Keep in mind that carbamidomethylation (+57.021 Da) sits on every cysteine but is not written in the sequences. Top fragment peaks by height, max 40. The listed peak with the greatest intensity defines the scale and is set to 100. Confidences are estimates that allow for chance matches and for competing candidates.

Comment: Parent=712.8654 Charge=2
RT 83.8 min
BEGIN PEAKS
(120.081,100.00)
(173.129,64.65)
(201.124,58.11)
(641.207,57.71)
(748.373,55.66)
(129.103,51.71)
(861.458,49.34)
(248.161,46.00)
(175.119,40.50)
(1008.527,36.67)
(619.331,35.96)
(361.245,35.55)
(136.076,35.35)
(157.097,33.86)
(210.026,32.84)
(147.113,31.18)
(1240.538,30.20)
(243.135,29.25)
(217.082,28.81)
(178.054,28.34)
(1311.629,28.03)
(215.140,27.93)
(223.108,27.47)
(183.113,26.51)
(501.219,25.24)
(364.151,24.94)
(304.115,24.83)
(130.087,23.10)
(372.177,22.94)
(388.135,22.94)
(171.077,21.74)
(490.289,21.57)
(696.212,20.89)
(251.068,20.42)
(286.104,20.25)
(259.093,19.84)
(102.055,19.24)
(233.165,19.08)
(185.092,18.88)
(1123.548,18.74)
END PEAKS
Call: ISTDFLEEEITK
Estimated probability: 0.99
Other candidates: none
Modifications: none
Chemical formula: C63H101N13O24
Bond coverage: 11 of 11
Ion assignments: imm. F 120.08 | a2 173.13 | b2 201.12 | y6 748.37 | y1-H2O 129.10 | y7 861.46 | y2 248.16 | y8 1008.53 | y5 619.33 | y3 361.25 | y1 147.11 | internal LE 243.14 | internal TD 217.08 | y11 1311.63 | internal IT 215.14 | b2-H2O 183.11 | internal LEEE 501.22 | internal TDF 364.15 | internal STD 304.12 | y1-NH3 130.09 | internal LEE 372.18 | internal EEE 388.14 | y4 490.29 | internal STD-H2O 286.10 | internal EE 259.09 | imm. E 102.06 | y9 1123.55

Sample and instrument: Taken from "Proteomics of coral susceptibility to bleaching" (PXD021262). The sample: organism: Montipora capitata; material: coral tissue and skeletal matrix. The enzyme used for digestion was trypsin. MS/MS on Q Exactive, fragmentation by HCD.